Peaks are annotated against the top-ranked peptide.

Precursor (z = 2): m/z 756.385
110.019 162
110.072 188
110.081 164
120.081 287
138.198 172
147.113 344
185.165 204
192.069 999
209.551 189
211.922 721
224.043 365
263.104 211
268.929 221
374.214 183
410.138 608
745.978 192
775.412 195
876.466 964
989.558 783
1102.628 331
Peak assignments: 147.113: y1 +K; 775.412: y7; 876.466: y8 +T; 989.558: y9 +L; 1102.628: y10 +L; 263.104: b2 +FD; 410.138: b3 +M(ox); 120.081: imm F
Candidate: FDM(ox)LLTDVSDIVK (near certain)
Mods: oxidation on M3
Theoretical neutral mass: 1510.7589 Da
Backbone bonds with an ion: 6 of 12
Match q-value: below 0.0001
Source protein: Aspartate--tRNA(Asp/Asn) ligase (aspS, O32038)
Protein's organism: Bacillus subtilis
Observed mass: 1510.755 Da
Residues whose order the peaks leave open: F1-D2, D7-V12

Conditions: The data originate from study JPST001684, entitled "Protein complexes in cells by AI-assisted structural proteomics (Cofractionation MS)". Sample source (organism): Bacillus subtilis subsp. subtilis str. 168. Recorded for this sample: strain: 168. The protein sample was treated with trypsin for digestion. Instrument used: Q Exactive.